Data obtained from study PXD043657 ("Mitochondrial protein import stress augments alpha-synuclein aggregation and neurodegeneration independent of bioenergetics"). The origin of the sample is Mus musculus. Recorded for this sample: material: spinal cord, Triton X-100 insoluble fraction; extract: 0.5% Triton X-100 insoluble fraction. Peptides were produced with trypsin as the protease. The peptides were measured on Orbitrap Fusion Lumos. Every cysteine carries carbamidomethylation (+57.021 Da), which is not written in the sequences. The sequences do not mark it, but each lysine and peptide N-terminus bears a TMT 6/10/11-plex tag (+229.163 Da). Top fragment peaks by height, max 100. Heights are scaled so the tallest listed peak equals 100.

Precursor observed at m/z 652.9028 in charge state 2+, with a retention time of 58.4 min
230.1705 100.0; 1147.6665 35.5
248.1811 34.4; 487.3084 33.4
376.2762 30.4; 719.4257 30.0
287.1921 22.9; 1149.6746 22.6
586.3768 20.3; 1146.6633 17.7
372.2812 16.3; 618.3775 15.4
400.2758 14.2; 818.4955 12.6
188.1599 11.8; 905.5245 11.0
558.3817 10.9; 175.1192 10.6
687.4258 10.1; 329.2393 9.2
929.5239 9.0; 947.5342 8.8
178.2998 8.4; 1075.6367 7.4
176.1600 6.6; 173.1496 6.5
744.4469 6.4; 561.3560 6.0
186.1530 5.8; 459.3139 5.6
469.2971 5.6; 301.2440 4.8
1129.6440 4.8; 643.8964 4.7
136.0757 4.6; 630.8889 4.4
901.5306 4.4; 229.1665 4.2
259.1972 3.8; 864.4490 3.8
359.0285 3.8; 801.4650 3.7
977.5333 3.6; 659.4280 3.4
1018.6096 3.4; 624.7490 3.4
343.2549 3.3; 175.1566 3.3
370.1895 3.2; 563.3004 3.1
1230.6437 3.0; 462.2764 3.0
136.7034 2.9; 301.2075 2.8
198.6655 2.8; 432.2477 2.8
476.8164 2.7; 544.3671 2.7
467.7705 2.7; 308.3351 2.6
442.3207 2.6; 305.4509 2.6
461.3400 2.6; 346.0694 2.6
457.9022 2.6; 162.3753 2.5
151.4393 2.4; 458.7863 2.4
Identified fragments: 230.1705 is tag ion, 259.1972 is a1, 287.1921 is b1, 372.2812 is a2, 376.2762 is y1, 400.2758 is b2, 459.3139 is a3, 469.2971 is b3-H2O, 487.3084 is b3, 586.3768 is y3-NH3, 643.8964 is prec-H2O++, 801.4650 is y6-NH3, 818.4955 is y6, 901.5306 is a8, 905.5245 is y7, 929.5239 is b8, 1018.6096 is y8
Proposed peptides:
1) GLSSGAINK, 75%
2) GLSSGIANK, 10%